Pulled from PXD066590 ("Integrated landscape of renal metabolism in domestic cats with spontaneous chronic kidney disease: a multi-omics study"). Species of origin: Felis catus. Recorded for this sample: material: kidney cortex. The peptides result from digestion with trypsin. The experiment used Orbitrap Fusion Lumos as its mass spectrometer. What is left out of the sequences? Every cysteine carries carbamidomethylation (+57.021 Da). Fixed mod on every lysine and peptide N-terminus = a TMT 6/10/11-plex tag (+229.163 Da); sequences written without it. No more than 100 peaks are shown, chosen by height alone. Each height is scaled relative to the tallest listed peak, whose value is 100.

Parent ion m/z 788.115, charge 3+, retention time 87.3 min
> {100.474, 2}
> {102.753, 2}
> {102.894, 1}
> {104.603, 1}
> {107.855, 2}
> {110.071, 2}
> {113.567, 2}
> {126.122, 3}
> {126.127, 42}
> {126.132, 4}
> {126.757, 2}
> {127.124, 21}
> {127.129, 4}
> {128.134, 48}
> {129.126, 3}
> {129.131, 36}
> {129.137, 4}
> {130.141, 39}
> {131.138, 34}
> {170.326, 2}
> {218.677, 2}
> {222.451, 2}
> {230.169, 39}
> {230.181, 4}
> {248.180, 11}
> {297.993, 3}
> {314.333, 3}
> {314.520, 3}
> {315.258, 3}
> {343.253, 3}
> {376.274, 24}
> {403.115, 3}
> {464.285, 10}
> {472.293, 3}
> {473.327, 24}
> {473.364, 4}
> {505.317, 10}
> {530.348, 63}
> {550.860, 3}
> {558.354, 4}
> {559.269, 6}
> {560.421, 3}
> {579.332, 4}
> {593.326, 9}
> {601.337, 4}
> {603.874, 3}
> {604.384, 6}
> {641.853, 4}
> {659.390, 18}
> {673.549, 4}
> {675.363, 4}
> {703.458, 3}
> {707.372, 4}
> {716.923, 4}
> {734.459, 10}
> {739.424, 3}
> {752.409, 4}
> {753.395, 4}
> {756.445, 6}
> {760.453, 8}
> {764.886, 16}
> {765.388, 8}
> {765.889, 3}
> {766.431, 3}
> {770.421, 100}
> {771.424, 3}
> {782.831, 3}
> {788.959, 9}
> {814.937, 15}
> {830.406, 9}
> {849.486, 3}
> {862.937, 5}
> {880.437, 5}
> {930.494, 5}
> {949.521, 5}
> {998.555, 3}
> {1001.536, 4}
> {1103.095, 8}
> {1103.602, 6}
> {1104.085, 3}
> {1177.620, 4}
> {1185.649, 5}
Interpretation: IEELSEPEKDGISTK (99%)
PTMs: only the fixed ones | Formula: C95[13C]12H179N20[15N]3O35 | Explained intensity: 47% | Backbone bonds with an ion: 8 of 14 | Organism: Felis catus
Ion assignments: 126.122 reporter | 126.127 reporter | 126.132 reporter | 127.124 reporter | 127.129 reporter | 128.134 reporter | 129.126 reporter | 129.131 reporter | 129.137 reporter | 130.141 reporter | 131.138 reporter | 230.169 whole tag | 315.258 a_1 | 343.253 b_1 | 376.274 y_1 | 472.293 b_2 | 601.337 b_3 | 603.874 y_7^2 | 659.390 y_8-18^2 | 716.923 y_9^2 | 734.459 y_5 | 814.937 b_10^2 | 849.486 y_6 | 930.494 b_6 | 1001.536 y_14-18^2